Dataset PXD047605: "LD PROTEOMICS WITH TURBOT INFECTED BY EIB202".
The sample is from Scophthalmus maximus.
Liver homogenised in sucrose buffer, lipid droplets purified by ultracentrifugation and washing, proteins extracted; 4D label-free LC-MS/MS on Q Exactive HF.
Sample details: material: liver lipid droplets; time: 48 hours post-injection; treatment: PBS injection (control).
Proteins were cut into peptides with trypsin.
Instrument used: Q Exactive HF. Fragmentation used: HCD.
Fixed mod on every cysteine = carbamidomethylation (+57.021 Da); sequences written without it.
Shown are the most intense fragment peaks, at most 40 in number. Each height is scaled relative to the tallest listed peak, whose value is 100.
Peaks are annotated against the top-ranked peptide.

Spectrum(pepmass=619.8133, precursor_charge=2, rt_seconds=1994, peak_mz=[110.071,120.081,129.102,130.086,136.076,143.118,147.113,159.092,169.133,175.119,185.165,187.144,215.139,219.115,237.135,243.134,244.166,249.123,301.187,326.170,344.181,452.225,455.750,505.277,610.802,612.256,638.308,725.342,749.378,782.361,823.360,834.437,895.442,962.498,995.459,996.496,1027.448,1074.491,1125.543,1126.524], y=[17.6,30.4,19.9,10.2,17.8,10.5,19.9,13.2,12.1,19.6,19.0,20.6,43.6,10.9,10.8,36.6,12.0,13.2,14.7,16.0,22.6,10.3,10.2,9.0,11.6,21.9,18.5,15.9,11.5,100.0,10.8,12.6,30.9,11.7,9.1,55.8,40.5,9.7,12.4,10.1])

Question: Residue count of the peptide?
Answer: Residue count: 10.

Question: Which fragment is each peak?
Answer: 175.119 -> y_1 | 612.256 -> y_4 | 725.342 -> y_5 | 782.361 -> y_6 | 895.442 -> y_7 | 996.496 -> y_8 | 1125.543 -> y_9 | 243.134 -> b_2 | 344.181 -> b_3 | 326.170 -> b_3-H2O | 215.139 -> a_2 | 610.802 -> precursor-H2O++ | 136.076 -> Y immonium

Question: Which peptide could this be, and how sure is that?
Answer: LETLGLNYCR - 99%

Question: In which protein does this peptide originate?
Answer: Uncharacterized protein (LOC118308749, A0A8D2ZE18), residues 1281 to 1290 (other genes whose proteins hold it: 1).

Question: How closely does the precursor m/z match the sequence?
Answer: The error is -0.4 ppm, given a calculated m/z of 619.8135.

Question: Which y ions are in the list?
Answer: y1, y4, y5, y6, y7, y8 and y9.